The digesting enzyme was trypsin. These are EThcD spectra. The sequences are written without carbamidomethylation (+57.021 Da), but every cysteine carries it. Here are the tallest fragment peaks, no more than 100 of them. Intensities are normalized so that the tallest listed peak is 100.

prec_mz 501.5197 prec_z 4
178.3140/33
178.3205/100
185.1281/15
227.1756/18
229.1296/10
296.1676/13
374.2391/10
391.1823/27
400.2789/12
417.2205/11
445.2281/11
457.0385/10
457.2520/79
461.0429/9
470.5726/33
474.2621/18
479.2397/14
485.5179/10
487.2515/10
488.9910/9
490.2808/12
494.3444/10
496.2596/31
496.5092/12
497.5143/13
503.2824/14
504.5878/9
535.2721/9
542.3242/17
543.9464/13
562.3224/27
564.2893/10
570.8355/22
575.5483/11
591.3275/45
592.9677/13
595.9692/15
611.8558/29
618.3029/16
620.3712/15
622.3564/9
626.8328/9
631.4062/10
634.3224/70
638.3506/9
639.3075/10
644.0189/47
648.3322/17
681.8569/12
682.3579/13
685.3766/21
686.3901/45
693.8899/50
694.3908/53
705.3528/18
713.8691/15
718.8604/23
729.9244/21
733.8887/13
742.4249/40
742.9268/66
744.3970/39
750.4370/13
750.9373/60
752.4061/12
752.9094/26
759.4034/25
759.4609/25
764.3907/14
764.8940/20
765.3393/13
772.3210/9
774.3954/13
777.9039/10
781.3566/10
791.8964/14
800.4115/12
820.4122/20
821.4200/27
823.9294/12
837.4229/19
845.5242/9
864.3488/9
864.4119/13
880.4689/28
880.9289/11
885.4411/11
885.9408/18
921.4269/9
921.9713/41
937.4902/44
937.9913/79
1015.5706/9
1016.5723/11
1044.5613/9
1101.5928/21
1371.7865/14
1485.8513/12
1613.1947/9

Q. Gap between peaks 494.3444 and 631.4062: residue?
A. Gap 137.0618: histidine (H), residue mass 137.0589.

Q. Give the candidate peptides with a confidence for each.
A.
- LLHIHQNIPGVM[Oxidation]MEINK | 99%

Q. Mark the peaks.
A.
937.9913  c16++ isotope
457.2520  b12+++
634.3224  y5
694.3908  c12++ isotope
693.8899  c12++
937.4902  c16++
611.8558  b11++
880.4689  c15++
391.1823  y6++
562.3224  b10++
759.4034  c13++
759.4609  c6
570.8355  c10++
685.3766  b12++
820.4122  y14++
227.1756  b2
542.3242  c9++
618.3029  z5
620.3712  c11++
503.2824  y4
592.9677  y15+++
864.4119  z7
543.9464  b14+++
765.3393  z6
823.9294  c14++
631.4062  c5
494.3444  c4
374.2391  y3
781.3566  y6
485.5179  prec-CH4SO++++
921.4269  z8